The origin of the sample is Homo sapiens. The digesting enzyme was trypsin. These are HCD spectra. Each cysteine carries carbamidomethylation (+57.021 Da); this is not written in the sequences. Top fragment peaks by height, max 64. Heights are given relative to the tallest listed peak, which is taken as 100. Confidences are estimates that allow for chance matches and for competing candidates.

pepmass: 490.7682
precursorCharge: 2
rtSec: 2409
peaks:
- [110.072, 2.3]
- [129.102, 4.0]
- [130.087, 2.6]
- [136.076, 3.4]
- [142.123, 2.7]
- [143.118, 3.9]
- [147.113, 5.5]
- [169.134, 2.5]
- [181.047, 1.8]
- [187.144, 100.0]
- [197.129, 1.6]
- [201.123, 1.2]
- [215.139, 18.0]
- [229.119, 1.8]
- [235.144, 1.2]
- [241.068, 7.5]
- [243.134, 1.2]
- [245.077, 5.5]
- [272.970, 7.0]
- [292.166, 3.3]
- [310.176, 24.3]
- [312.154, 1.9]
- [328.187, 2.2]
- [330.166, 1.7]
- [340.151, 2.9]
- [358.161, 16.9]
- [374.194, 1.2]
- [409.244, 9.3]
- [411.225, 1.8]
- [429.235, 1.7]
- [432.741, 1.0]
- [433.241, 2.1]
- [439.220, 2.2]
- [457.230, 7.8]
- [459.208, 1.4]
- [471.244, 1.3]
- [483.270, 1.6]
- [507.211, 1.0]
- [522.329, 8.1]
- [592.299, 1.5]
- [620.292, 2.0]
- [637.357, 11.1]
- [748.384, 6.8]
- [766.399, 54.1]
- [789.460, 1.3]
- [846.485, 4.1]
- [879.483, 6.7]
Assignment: TLQ(+0.98)DIVYK
Reliability: 0.99
Competing matches: none found
Modifications: deamidation on Q3
Formula: C45H73N9O15
Precursor error: -0.8 ppm
Matched intensity: 84%
Bond coverage: 7 of 7
Observed mass: 979.522 Da
Explained peaks:
m/z 147.113: y1
m/z 310.176: y2
m/z 409.244: y3
m/z 522.329: y4
m/z 637.357: y5
m/z 766.399: y6
m/z 879.483: y7
m/z 215.139: b2
m/z 459.208: b4
m/z 129.102: y1-H2O
m/z 130.087: y1-NH3
m/z 292.166: y2-H2O
m/z 748.384: y6-H2O
m/z 197.129: b2-H2O
m/z 187.144: a2
m/z 201.123: int DI-CO
m/z 229.119: int DI
m/z 243.134: int LQ(+0.98)
m/z 245.077: int Q(+0.98)D
m/z 328.187: int DIV
m/z 358.161: int LQ(+0.98)D
m/z 457.230: int Q(+0.98)DIV
m/z 471.244: int LQ(+0.98)DI
m/z 136.076: imm. Y